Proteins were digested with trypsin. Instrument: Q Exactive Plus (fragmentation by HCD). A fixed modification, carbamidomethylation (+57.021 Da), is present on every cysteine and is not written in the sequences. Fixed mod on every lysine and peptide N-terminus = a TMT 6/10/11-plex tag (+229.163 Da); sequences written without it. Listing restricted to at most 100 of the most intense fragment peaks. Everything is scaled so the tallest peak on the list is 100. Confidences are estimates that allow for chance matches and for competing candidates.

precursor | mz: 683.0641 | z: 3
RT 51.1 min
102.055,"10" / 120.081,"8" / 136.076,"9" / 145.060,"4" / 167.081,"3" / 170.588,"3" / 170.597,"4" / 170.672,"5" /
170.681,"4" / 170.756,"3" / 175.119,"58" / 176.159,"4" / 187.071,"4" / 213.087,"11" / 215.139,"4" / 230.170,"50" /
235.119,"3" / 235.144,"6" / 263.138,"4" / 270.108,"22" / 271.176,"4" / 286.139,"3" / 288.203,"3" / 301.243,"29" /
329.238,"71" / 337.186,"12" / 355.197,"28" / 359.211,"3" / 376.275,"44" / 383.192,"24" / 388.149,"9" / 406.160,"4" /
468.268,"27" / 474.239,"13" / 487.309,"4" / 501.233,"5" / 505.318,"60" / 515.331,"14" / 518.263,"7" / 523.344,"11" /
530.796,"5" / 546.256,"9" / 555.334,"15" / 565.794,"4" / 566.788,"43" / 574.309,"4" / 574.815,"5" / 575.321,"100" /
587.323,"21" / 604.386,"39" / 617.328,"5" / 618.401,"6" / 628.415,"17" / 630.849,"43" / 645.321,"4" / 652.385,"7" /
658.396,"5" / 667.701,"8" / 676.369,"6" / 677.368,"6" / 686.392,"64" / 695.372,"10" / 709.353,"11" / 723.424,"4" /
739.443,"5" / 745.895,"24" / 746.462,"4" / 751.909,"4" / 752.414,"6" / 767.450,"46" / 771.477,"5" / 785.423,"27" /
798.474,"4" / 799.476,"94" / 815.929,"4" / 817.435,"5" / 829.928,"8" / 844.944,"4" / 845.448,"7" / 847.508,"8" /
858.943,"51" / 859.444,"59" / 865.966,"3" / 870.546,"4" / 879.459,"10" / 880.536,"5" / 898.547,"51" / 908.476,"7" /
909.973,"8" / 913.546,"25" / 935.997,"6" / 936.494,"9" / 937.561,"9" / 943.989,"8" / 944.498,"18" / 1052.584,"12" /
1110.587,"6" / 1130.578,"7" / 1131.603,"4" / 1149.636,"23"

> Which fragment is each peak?
- imm E, 102.055
- imm Y, 136.076
- intact tag, 230.170
- internal PN[Deamidated]G, 270.108
- internal N[Deamidated]GI, 286.139
- b1, 359.211
- y1, 376.275
- internal PN[Deamidated]GI, 383.192
- b2, 474.239
- y2-H2O, 487.309
- y2, 505.318
- internal PN[Deamidated]GIY, 546.256
- y8++, 575.321
- b3, 587.323
- y3, 604.386
- internal PN[Deamidated]GIYV, 645.321
- a4, 658.396
- b4, 686.392
- y4, 767.450
- a5, 771.477
- b5, 799.476
- a6, 870.546
- y5, 880.536
- b6, 898.547
- y6, 937.561
- y7, 1052.584
- y8, 1149.636

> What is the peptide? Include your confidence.
  EDLVLVPN[Deamidated]GIYVEK, probability 98%

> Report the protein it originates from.
Glycosyltransferase family 1 protein (DQK91_05445, A0A6P1ZP45), residues 138 to 151.

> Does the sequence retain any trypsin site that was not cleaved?
The peptide contains none.

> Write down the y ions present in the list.
y1, y2, y3, y4, y5, y6, y7 and y8.